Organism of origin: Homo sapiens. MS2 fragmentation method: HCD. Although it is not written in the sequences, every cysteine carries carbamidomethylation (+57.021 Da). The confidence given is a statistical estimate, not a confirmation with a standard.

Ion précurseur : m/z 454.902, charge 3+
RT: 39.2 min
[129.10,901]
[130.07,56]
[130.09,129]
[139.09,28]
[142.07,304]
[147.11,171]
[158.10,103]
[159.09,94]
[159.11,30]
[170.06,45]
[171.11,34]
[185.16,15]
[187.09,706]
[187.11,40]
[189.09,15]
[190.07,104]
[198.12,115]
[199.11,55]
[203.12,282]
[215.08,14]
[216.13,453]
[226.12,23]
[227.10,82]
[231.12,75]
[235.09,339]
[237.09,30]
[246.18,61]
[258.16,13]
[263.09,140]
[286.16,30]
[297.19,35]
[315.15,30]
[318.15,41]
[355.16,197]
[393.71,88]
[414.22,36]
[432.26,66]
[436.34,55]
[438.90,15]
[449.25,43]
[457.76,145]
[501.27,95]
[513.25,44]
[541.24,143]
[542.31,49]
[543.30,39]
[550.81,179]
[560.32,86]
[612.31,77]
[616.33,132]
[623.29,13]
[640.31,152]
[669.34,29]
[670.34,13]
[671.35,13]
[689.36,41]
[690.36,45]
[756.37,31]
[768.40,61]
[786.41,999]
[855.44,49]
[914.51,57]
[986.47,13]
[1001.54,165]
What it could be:
* MMVSKPEQWVK - 99%
Modifications: none | Theoretical neutral mass: 1361.6836 Da | Intensity explained: 76% | Cleavages seen: 10 of 10 | Neutral mass: 1361.684 Da
Matched peaks: 129.10 y1-H2O+ | 130.09 y1-NH3+ | 147.11 y1+ | 159.09 immonium W | 159.11 int. VS-CO | 187.11 int. VS | 198.12 int. SK-H2O | 199.11 int. PE-CO | 203.12 int. MV-CO | 216.13 int. SK | 227.10 int. PE | 231.12 int. MV | 235.09 a2+ | 246.18 y2+ | 258.16 int. WV-CO | 263.09 b2+ | 286.16 int. WV | 315.15 int. QW | 318.15 int. MVS | 355.16 int. PEQ | 393.71 y6++ | 414.22 int. QWV | 432.26 y3+ | 449.25 y7-NH3++ | 457.76 y7++ | 501.27 y8++ | 541.24 int. PEQW | 542.31 y4-H2O+ | 543.30 y4-NH3+ | 550.81 y9++ | 560.32 y4+ | 616.33 y10++ | 640.31 int. PEQWV | 671.35 y5-H2O+ | 689.36 y5+ | 768.40 y6-H2O+ | 786.41 y6+ | 914.51 y7+ | 1001.54 y8+